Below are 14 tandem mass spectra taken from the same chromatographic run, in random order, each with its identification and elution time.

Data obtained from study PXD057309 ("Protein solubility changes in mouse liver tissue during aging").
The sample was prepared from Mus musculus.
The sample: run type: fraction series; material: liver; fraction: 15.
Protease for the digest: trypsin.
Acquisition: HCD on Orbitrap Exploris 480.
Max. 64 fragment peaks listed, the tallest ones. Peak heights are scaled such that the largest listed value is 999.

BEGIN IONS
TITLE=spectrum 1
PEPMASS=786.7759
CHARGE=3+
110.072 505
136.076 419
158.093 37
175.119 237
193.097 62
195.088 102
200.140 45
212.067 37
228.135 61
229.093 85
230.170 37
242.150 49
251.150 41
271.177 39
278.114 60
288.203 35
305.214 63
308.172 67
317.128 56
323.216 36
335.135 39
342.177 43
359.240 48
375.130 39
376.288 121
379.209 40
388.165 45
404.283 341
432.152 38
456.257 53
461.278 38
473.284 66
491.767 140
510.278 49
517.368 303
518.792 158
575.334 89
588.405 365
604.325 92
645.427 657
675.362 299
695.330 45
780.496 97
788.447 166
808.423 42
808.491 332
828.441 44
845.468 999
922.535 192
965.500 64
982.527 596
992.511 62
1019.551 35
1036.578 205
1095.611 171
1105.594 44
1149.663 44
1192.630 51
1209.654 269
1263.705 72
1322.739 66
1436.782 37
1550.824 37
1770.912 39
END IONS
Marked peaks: 175.12: y1 +R; 288.20: y2 +I; 359.24: y3 +A; 473.28: y4 +N; 604.33: y5 +M; 675.36: y6 +A; 788.45: y7 +I; 845.47: y8 +G; 982.53: y9 +H; 491.77: y9++; 1095.61: y10 +L; 1209.65: y11 +N; 1322.74: y12 +L; 1436.78: y13 +N; 1550.82: y14 +N; 1770.91: y16 +GY; 404.28: b1 +(tmtpro)-V; 517.37: b2 +L; 588.41: b3 +A; 645.43: b4 +G; 808.49: b5 +Y; 922.54: b6 +N; 1036.58: b7 +N; 1149.66: b8 +L; 1263.71: b9 +N; 158.09: y1-NH3; 271.18: y2-NH3; 456.26: y4-NH3; 828.44: y8-NH3; 965.50: y9-NH3; 1192.63: y11-NH3; 1019.55: b7-NH3; 376.29: a1; 780.50: a5; 195.09: int. HG; 200.14: int. NL-CO; 228.14: int. NL; 229.09: int. NN; 242.15: int. LAG; 251.15: int. LH; 278.11: int. YN; 308.17: int. LHG; 317.13: int. AMN; 335.14: int. GYN; 342.18: int. NNL; 379.21: int. HGIA; 388.17: int. AMNA; 110.07: imm(H); 136.08: imm(Y); 305.21: tag ion
Best candidate: (tmtpro)-VLAGYNNLNLHGIAMNAIR 99%
Eluted at 68.2 min

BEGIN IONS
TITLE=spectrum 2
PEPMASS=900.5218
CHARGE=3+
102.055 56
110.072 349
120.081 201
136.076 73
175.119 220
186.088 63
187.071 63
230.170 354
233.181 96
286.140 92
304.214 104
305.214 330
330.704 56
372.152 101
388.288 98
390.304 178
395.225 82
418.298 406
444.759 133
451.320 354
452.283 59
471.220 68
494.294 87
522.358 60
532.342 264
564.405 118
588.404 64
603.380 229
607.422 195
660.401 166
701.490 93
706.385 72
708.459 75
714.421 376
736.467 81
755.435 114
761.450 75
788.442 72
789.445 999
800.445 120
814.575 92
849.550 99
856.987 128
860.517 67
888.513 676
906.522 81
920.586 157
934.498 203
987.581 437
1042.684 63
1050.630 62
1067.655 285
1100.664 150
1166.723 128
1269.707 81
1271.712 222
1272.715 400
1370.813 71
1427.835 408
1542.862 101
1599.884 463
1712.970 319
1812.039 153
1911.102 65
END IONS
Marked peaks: 175.12: y1 +R; 607.42: y2 +K(tmtpro); 304.21: y2++; 736.47: y3 +E; 849.55: y4 +L; 920.59: y5 +A; 1067.66: y6 +F; 1166.72: y7 +V; 1370.81: y9 +GF; 1427.84: y10 +G; 714.42: y10++; 1542.86: y11 +D; 1599.88: y12 +G; 800.45: y12++; 1712.97: y13 +I; 856.99: y13++; 1812.04: y14 +V; 906.52: y14++; 1911.10: y15 +V; 418.30: b1 +(tmtpro)-L; 532.34: b2 +N; 603.38: b3 +A; 660.40: b4 +G; 789.45: b5 +E; 888.51: b6 +V; 987.58: b7 +V; 1100.66: b8 +I; 1272.72: b10 +GD; 452.28: y5-NH3++; 1050.63: y6-NH3; 390.30: a1; 761.45: a5; 860.52: a6; 186.09: int. NA; 187.07: int. GE; 286.14: int. GEV; 372.15: int. NAGE; 102.06: imm(E); 120.08: imm(F); 305.21: tag ion
Best candidate: (tmtpro)-LNAGEVVIGDGGFVFALEK(tmtpro)R 99%
Eluted at 85.9 min

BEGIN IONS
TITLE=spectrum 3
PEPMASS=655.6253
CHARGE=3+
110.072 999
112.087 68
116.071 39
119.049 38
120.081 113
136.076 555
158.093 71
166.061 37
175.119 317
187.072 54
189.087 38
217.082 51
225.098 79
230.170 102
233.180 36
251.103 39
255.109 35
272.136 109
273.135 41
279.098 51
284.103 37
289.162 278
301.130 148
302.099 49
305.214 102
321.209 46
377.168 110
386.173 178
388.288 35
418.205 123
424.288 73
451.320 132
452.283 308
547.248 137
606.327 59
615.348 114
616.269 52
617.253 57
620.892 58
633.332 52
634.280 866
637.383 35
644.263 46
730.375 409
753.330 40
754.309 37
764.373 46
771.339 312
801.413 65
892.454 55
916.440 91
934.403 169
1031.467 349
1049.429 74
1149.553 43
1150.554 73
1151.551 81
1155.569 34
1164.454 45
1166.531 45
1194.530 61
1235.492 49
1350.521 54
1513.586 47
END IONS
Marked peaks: 175.12: y1 +R; 289.16: y2 +N; 418.21: y3 +E; 547.25: y4 +E; 634.28: y5 +S; 771.34: y6 +H; 386.17: y6++; 934.40: y7 +Y; 1049.43: y8 +D; 1164.45: y9 +D; 1235.49: y10 +A; 1350.52: y11 +D; 1513.59: y12 +Y; 452.28: b1 +(tmtpro)-F; 615.35: b2 +Y; 730.38: b3 +D; 801.41: b4 +A; 916.44: b5 +D; 1031.47: b6 +D; 1194.53: b7 +Y; 158.09: y1-NH3; 272.14: y2-NH3; 616.27: y5-H2O; 617.25: y5-NH3; 753.33: y6-H2O; 754.31: y6-NH3; 377.17: y6-H2O++; 424.29: a1; 1166.53: a7; 187.07: int. DA; 189.09: int. SE-CO; 217.08: int. SE; 225.10: int. HS; 251.10: int. YD-CO; 273.14: int. YH-CO; 279.10: int. YD; 301.13: int. YH; 302.10: int. DAD; 110.07: imm(H); 112.09: imm(R-NH3); 120.08: imm(F); 136.08: imm(Y); 305.21: tag ion
Best candidate: (tmtpro)-FYDADDYHSEENR 99%
Eluted at 18.3 min

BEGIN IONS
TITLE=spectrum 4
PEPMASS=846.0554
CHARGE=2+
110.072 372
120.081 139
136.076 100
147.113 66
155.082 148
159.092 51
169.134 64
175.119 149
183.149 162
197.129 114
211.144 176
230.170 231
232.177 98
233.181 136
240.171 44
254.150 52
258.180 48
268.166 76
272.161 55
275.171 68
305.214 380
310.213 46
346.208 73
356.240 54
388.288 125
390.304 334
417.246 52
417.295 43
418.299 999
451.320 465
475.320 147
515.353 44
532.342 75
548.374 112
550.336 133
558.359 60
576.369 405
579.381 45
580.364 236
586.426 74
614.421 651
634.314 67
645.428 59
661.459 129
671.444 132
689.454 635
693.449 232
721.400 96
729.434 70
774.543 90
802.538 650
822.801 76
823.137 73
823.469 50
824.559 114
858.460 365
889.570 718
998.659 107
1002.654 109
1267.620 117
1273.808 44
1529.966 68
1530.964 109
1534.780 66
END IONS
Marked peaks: 451.32: y1 +K(tmtpro); 580.36: y2 +E; 693.45: y3 +I; 889.57: y5 +PV; 1002.65: y6 +L; 1273.81: y9 +GTL; 418.30: b1 +(tmtpro)-L; 475.32: b2 +G; 576.37: b3 +T; 689.45: b4 +L; 802.54: b5 +L; 998.66: b7 +PV; 558.36: b3-H2O; 671.44: b4-H2O; 390.30: a1; 548.37: a3; 661.46: a4; 774.54: a5; 169.13: int. PV-CO; 183.15: int. LP-CO; 197.13: int. PV; 211.14: int. LP; 254.15: int. GTL-H2O; 272.16: int. GTL; 310.21: int. LPV; 305.21: tag ion
Best candidate: (tmtpro)-LGTLLPVIEK(tmtpro) 99%
Eluted at 83.8 min

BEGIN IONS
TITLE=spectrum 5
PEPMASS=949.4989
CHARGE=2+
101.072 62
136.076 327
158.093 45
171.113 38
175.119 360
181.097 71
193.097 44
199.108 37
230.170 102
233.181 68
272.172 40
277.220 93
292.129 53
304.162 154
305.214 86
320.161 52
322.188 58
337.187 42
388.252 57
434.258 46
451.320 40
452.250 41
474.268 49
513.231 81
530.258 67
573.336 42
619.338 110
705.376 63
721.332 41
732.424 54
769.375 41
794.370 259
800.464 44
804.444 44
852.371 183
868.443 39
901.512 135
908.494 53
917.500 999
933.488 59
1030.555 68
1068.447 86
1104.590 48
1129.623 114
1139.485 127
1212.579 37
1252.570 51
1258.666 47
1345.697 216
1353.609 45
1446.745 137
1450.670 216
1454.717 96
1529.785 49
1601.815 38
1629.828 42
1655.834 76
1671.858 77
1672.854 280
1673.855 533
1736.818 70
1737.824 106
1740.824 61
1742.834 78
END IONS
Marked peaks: 175.12: y1 +R; 304.16: y2 +E; 474.27: y4 +AV; 573.34: y5 +V; 800.46: y7 +NI; 901.51: y8 +T; 1030.56: y9 +E; 1129.62: y10 +V; 1258.67: y11 +E; 1345.70: y12 +S; 1446.75: y13 +T; 452.25: b1 +(tmtpro)-M(ox); 769.38: b4 +TSE; 868.44: b5 +V; 1212.58: b8 +ETN; 158.09: y1-NH3; 705.38: b4-CH4SO; 804.44: b5-CH4SO; 933.49: b6-CH4SO; 917.50: p-CH4SO++; 305.21: tag ion
Best candidate: (tmtpro)-M(ox)TSEVETNIVAVER 99%
Probable second peptide in the scan: (tmtpro)-GEGAIGSLDYTPEER (2+, m/z 949.48): 530.26: y4; 619.34: b4; 732.42: b5; 794.37: y6; 1104.59: b9
Eluted at 35.7 min

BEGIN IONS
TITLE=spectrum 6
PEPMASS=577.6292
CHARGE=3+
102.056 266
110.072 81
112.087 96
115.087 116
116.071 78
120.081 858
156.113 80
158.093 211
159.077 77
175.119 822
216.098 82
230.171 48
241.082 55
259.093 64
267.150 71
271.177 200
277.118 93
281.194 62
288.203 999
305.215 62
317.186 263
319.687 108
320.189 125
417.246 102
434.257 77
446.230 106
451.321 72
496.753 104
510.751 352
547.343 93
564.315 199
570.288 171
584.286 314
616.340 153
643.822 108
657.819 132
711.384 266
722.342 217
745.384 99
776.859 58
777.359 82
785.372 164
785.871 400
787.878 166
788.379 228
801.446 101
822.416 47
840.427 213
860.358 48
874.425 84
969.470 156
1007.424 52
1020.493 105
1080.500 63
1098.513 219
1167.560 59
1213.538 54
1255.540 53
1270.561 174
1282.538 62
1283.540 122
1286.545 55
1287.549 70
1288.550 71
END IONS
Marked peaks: 175.12: y1 +R; 288.20: y2 +I; 417.25: y3 +E; 564.32: y4 +F; 711.38: y5 +F; 840.43: y6 +E; 969.47: y7 +E; 1098.51: y8 +E; 1213.54: y9 +D; 1270.56: y10 +G; 317.19: b3++ +(tmtpro)-RGD; 446.23: b5++ +EE; 1020.49: b6 +E; 510.75: b6++; 1167.56: b7 +F; 584.29: b7++; 657.82: b8++ +F; 722.34: b9++ +E; 158.09: y1-NH3; 271.18: y2-NH3; 822.42: y6-H2O; 1080.50: y8-H2O; 616.34: b3-NH3; 745.38: b4-NH3; 874.43: b5-NH3; 241.08: int. EE-H2O; 259.09: int. EE; 277.12: int. EF; 102.06: imm(E); 112.09: imm(R-NH3); 120.08: imm(F); 305.22: tag ion
Best candidate: (tmtpro)-RGDEEEFFEIR 99%
Eluted at 36.9 min

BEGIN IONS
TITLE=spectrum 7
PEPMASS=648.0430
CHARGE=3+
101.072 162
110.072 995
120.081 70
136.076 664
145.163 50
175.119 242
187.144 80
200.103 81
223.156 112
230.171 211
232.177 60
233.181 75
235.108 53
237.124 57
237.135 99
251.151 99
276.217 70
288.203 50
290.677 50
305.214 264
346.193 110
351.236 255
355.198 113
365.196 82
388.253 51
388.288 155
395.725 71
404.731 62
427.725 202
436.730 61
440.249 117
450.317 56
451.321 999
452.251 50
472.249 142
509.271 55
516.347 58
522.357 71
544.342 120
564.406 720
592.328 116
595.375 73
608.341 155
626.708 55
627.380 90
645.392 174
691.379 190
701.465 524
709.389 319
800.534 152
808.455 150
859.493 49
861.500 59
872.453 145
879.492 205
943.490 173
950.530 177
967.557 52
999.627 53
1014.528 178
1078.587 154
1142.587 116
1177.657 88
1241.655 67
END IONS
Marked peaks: 451.32: y1 +K(tmtpro); 564.41: y2 +L; 701.47: y3 +H; 351.24: y3++; 800.53: y4 +V; 999.63: y6 +AQ; 452.25: b1 +(tmtpro)-M(ox); 509.27: b2 +G; 608.34: b3 +V; 709.39: b4 +T; 872.45: b5 +Y; 943.49: b6 +A; 1014.53: b7 +A; 1142.59: b8 +Q; 1241.66: b9 +V; 544.34: b3-CH4SO; 645.39: b4-CH4SO; 691.38: b4-H2O; 808.46: b5-CH4SO; 879.49: b6-CH4SO; 950.53: b7-CH4SO; 1078.59: b8-CH4SO; 1177.66: b9-CH4SO; 626.71: p-CH4SO+++; 200.10: int. AQ; 223.16: int. HL-CO; 235.11: int. YA; 237.14: int. VH; 251.15: int. HL; 365.20: int. QVH; 101.07: imm(Q); 110.07: imm(H); 136.08: imm(Y); 305.21: tag ion
Best candidate: (tmtpro)-M(ox)GVTYAAQVHLK(tmtpro) 99%
Eluted at 36.7 min

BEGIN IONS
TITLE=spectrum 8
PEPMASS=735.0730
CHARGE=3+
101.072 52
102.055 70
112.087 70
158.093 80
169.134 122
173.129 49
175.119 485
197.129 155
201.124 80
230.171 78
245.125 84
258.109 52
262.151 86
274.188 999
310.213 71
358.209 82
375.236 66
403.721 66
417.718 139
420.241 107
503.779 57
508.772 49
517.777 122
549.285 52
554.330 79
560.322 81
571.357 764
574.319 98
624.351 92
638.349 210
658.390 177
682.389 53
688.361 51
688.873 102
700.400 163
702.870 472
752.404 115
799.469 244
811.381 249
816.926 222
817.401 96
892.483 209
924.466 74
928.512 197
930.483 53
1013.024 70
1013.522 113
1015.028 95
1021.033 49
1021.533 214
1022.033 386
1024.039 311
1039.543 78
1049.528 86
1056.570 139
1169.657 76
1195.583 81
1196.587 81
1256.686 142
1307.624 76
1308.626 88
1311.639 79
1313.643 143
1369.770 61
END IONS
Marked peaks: 175.12: y1 +R; 262.15: y2 +S; 375.24: y3 +I; 571.36: y5 +PV; 700.40: y6 +E; 799.47: y7 +V; 928.51: y8 +E; 1056.57: y9 +Q; 1169.66: y10 +L; 1256.69: y11 +S; 1369.77: y12 +I; 892.48: y15++ +REE; 420.24: b1 +(tmtpro)-D; 417.72: b4++ +REE; 517.78: b6++ +IS; 574.32: b7++ +L; 638.35: b8++ +Q; 702.87: b9++ +E; 752.40: b10++ +V; 816.93: b11++ +E; 158.09: y1-NH3; 245.13: y2-NH3; 358.21: y3-NH3; 554.33: y5-NH3; 682.39: y6-H2O; 1039.54: y9-NH3; 688.36: b3-NH3; 817.40: b4-NH3; 930.48: b5-NH3; 508.77: b6-H2O++; 169.13: int. PV-CO; 173.13: int. IS-CO; 197.13: int. PV; 201.12: int. IS; 258.11: int. QE; 310.21: int. PVI; 101.07: imm(Q); 102.06: imm(E); 112.09: imm(R-NH3)
Best candidate: (tmtpro)-DREEISLQEVEPVISR 98%
Probable second peptide in the scan: (tmtpro)-DEFDIVGDVR (2+, m/z 734.89): 274.19: y2; 549.29: b2; 658.39: y6; 811.38: b4; 924.47: b5; 1049.53: y9; 1195.58: b8
Eluted at 47.3 min

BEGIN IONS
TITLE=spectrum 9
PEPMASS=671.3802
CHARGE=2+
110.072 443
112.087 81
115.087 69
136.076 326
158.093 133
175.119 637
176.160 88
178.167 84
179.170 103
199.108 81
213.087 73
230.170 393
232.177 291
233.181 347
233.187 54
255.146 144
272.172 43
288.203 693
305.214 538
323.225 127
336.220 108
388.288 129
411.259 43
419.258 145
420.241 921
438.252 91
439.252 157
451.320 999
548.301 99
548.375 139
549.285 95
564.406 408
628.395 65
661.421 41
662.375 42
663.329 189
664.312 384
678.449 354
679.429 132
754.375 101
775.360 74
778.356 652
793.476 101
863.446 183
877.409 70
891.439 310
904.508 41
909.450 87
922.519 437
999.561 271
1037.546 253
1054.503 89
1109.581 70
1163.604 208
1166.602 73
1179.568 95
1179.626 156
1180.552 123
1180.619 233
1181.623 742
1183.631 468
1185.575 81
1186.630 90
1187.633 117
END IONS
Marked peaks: 451.32: y1 +K(tmtpro); 564.41: y2 +L; 679.43: y3 +D; 922.52: y6 +GAD; 420.24: b1 +(tmtpro)-D; 548.30: b3 +GA; 663.33: b4 +D; 778.36: b5 +D; 891.44: b6 +L; 661.42: y3-H2O; 904.51: y6-H2O; 863.45: a6; 662.38: p-H2O++; 305.21: tag ion
Best candidate: (tmtpro)-DGADDLK(tmtpro) 95%
Eluted at 16.5 min

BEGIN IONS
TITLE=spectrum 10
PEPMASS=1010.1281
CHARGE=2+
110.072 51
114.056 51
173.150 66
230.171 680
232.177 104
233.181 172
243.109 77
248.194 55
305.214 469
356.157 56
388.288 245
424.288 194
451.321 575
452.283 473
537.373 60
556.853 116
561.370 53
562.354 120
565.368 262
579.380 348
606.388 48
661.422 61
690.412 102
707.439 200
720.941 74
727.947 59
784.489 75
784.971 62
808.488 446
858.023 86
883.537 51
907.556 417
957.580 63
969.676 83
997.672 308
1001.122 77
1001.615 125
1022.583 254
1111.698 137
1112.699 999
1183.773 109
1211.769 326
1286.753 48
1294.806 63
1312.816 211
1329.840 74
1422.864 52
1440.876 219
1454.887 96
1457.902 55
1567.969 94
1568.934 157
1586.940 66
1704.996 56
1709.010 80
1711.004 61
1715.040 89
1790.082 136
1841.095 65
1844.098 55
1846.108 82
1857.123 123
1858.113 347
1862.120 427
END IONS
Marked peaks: 451.32: y1 +K(tmtpro); 579.38: y2 +Q; 707.44: y3 +Q; 808.49: y4 +T; 907.56: y5 +V; 1022.58: y6 +D; 1454.89: y7 +K(tmtpro); 727.95: y7++; 1567.97: y8 +L; 784.49: y8++; 452.28: b1 +(tmtpro)-F; 565.37: b2 +L; 997.67: b3 +K(tmtpro); 1112.70: b4 +D; 556.85: b4++; 1211.77: b5 +V; 606.39: b5++; 1312.82: b6 +T; 1440.88: b7 +Q; 720.94: b7++; 1568.93: b8 +Q; 784.97: b8++; 561.37: y2-H2O; 562.35: y2-NH3; 690.41: y3-NH3; 1294.81: b6-H2O; 1422.86: b7-H2O; 424.29: a1; 537.37: a2; 969.68: a3; 1183.77: a5; 1001.12: p-H2O++; 1001.62: p-NH3++; 661.42: int. LK(tmtpro)D; 305.21: tag ion
Best candidate: (tmtpro)-FLK(tmtpro)DVTQQK(tmtpro) 99%
Eluted at 43.9 min

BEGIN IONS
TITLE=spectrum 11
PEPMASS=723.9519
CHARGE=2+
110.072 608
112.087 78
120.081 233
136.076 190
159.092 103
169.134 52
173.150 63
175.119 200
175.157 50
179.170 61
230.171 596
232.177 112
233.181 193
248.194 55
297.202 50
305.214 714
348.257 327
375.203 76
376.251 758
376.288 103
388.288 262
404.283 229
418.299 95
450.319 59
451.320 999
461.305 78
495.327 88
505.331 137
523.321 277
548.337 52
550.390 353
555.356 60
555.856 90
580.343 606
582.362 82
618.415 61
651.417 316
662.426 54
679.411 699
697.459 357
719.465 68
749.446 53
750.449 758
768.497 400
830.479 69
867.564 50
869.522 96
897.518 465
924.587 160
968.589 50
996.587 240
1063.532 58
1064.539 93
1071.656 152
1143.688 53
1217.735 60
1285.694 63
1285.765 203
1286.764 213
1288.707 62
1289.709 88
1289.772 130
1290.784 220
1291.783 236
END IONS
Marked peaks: 451.32: y1 +K(tmtpro); 550.39: y2 +V; 697.46: y3 +F; 768.50: y4 +A; 867.56: y5 +V; 924.59: y6 +G; 1071.66: y7 +F; 376.25: b1 +(tmtpro)-A; 523.32: b2 +F; 580.34: b3 +G; 679.41: b4 +V; 750.45: b5 +A; 897.52: b6 +F; 996.59: b7 +V; 348.26: a1; 495.33: a2; 651.42: a4; 869.52: a6; 968.59: a7; 375.20: int. FGVA; 120.08: imm(F); 305.21: tag ion
Best candidate: (tmtpro)-AFGVAFVK(tmtpro) 99%
Eluted at 59.3 min

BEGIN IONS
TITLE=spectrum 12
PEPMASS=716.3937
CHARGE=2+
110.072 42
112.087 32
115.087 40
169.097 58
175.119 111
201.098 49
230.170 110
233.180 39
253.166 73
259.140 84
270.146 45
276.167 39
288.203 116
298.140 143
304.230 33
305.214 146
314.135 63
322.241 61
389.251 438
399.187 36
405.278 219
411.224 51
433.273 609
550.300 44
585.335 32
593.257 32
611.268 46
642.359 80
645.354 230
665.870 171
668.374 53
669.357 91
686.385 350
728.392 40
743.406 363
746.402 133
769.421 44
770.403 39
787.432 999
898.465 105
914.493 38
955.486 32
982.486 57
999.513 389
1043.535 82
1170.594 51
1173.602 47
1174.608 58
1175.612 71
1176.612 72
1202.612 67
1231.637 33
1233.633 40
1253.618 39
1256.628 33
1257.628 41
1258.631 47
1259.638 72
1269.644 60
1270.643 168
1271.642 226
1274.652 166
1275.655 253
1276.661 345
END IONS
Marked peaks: 276.17: y2 +RT; 389.25: y3 +L; 686.39: y6 +PAE; 787.43: y7 +T; 999.51: y9 +PD; 433.27: b1 +(tmtpro)-Q; 645.35: b3 +PD; 746.40: b4 +T; 914.49: b6 +PA; 1043.54: b7 +E; 259.14: y2-NH3; 668.37: y6-H2O; 669.36: y6-NH3; 769.42: y7-H2O; 770.40: y7-NH3; 982.49: y9-NH3; 728.39: b4-H2O; 405.28: a1; 169.10: int. PA; 270.15: int. TPA; 298.14: int. PAE; 314.14: int. PDT; 399.19: int. TPAE; 411.22: int. PAEL; 611.27: int. PDTPAE; 112.09: imm(R-NH3); 305.21: tag ion
Best candidate: (tmtpro)-QPDTPAELRT 99%
Eluted at 19.6 min

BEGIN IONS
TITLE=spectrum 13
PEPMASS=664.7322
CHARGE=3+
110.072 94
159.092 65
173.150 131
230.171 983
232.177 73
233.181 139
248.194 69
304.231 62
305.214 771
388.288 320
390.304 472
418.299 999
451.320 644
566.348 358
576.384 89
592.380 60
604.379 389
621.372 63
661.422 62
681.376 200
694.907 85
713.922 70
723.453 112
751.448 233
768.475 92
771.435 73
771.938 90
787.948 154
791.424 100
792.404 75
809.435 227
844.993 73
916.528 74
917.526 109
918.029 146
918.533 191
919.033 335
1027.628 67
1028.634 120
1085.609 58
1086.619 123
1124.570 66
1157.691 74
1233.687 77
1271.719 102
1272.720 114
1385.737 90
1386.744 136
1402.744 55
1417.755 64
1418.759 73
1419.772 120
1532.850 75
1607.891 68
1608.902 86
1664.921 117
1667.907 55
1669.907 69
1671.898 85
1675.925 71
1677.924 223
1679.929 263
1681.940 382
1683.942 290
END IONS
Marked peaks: 451.32: y1 +K(tmtpro); 566.35: y2 +D; 681.38: y3 +D; 809.44: y4 +Q; 621.37: y5++ +K(tmtpro); 694.91: y6++ +F; 787.95: y7++ +W; 418.30: b1 +(tmtpro)-L; 604.38: b2 +W; 751.45: b3 +F; 592.38: b4++ +K(tmtpro); 713.92: b6++ +QD; 771.44: b7++ +D; 791.42: y4-H2O; 792.40: y4-NH3; 390.30: a1; 576.38: a2; 723.45: a3; 159.09: imm(W); 305.21: tag ion; 771.94: b7++ isotope
Best candidate: (tmtpro)-LWFK(tmtpro)QDDK(tmtpro) 99%
Eluted at 46.8 min

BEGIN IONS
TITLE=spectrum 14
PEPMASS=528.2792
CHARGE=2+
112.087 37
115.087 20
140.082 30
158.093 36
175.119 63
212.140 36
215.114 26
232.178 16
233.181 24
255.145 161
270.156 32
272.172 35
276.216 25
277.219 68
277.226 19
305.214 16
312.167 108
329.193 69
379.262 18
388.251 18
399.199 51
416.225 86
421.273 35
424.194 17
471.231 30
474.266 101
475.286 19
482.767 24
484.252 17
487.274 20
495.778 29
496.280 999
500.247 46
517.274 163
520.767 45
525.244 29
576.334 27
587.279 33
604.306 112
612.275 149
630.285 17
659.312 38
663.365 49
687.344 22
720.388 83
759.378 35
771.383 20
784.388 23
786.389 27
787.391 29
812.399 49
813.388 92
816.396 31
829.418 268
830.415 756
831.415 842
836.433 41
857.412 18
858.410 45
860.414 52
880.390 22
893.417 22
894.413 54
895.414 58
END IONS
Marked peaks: 175.12: y1 +R; 272.17: y2 +P; 329.19: y3 +G; 416.23: y4 +S; 517.27: y5 +T; 604.31: y6 +S; 784.39: b5; 158.09: y1-NH3; 255.15: y2-NH3; 312.17: y3-NH3; 399.20: y4-NH3; 500.25: y5-NH3; 587.28: y6-NH3; 475.29: b2-CH4SO; 576.33: b3-CH4SO; 663.37: b4-CH4SO; 720.39: b5-CH4SO; 496.28: p-CH4SO++; 112.09: imm(R-NH3); 305.21: tag ion
Best candidate: (tmtpro)-M(ox)STSGPR 99%
Eluted at 8.2 min